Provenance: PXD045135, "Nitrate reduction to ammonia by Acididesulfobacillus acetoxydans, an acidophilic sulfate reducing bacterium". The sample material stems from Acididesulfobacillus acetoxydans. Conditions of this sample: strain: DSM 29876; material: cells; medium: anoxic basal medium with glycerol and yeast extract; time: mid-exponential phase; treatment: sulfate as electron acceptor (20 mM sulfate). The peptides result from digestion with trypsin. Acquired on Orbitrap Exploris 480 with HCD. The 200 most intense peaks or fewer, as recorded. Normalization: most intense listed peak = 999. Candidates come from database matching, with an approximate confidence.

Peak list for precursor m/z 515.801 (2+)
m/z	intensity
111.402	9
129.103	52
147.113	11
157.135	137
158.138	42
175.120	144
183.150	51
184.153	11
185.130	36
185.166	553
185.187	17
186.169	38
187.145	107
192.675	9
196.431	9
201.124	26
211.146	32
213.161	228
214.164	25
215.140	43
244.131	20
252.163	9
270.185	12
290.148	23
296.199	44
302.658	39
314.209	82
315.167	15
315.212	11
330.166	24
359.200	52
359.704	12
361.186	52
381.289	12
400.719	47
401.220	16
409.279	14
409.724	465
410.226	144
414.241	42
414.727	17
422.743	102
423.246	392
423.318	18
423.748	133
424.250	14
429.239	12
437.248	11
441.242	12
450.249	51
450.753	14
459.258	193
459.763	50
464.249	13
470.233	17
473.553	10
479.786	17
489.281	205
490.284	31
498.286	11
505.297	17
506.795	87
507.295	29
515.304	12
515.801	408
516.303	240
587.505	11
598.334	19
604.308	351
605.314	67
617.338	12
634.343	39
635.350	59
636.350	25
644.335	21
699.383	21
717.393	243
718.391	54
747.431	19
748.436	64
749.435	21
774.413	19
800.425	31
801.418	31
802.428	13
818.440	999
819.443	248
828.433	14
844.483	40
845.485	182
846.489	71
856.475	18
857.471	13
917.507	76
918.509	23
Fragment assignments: 175.120 [y1], 290.148 [y2], 361.186 [y3], 489.281 [y4], 604.308 [y5], 302.658 [y5^2], 717.393 [y6], 359.200 [y6^2], 818.440 [y7], 409.724 [y7^2], 917.507 [y8], 459.258 [y8^2], 213.161 [b2], 314.209 [b3], 856.475 [b8], 699.383 [y6-H2O], 800.425 [y7-H2O], 801.418 [y7-NH3], 400.719 [y7-H2O^2], 450.249 [y8-H2O^2], 296.199 [b3-H2O], 409.279 [b4-H2O], 185.166 [a2], 506.795 [prec-H2O^2], 515.801 [prec^2], 187.145 [internal-TL-CO], 201.124 [internal-VT], 215.140 [internal-TL], 244.131 [internal-DK], 315.167 [internal-DKA], 330.166 [internal-TLD], 429.239 [internal-VTLD], 186.169 [a2+i], 214.164 [b2+i], 315.212 [b3+i], 359.704 [y6^2+i], 401.220 [y7-H2O^2+i], 410.226 [y7^2+i], 450.753 [y8-H2O^2+i], 459.763 [y8^2+i], 490.284 [y4+i], 507.295 [prec-H2O^2+i], 516.303 [prec^2+i], 605.314 [y5+i], 718.391 [y6+i], 802.428 [y7-NH3+i], 819.443 [y7+i], 857.471 [b8+i], 918.509 [y8+i]
Proposed sequence: LVTLDKADR (very strong)
Theoretical neutral mass: 1029.5819 Da | Matched intensity: 75% | Taxon: Acididesulfobacillus acetoxydans | Measured neutral mass: 1029.587 Da
Another precursor seems to contribute: ALPLEEKTK (2+), giving 147.113 [y1], 185.130 [b2], 505.297 [y4], 634.343 [y5], 747.431 [y6], 844.483 [y7]